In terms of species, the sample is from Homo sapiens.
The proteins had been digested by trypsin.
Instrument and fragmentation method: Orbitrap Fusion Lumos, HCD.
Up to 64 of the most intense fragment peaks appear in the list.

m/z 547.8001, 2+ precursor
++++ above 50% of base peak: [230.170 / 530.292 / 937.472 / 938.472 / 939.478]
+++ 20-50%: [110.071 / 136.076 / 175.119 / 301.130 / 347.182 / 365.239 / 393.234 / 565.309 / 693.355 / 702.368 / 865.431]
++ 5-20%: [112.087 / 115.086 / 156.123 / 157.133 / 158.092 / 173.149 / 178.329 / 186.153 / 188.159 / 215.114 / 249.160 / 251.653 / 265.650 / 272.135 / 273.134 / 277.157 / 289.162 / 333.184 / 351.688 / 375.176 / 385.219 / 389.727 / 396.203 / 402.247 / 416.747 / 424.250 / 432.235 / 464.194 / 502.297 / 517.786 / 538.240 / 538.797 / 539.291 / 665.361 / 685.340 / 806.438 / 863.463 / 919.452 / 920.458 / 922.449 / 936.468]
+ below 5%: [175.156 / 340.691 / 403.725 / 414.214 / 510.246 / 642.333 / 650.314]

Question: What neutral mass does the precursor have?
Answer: Take the m/z, subtract 1.00728, multiply what remains by 2, and you get 1093.586 Da.

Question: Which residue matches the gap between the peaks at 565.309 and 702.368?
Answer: A gap of 137.059 fits histidine (H), residue mass 137.059.

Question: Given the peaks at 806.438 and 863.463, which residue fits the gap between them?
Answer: The two peaks differ by 57.025; this matches glycine (G), residue mass 57.021.

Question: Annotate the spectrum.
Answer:
530.292,b2
230.170,intact tag
702.368,y6
693.355,b3
393.234,b1
136.076,Y immonium
175.119,y1
565.309,y5
365.239,a1
301.130,HY internal
110.071,H immonium
158.092,y1-NH3
502.297,a2
402.247,y4
272.135,y3-NH3
665.361,a3
806.438,b4
685.340,y6-NH3
273.134,HY-CO internal
863.463,b5
289.162,y3
432.235,b5 2+
538.797,prec-H2O 2+
385.219,y4-NH3
539.291,prec-NH3 2+
351.688,y6 2+
215.114,y2-NH3
277.157,YL internal
112.087,R-NH3 immonium
249.160,YL-CO internal
403.725,b4 2+
414.214,HYL internal

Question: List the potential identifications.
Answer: (tmt)-YHYLGGR
ID confidence: very strong, 99%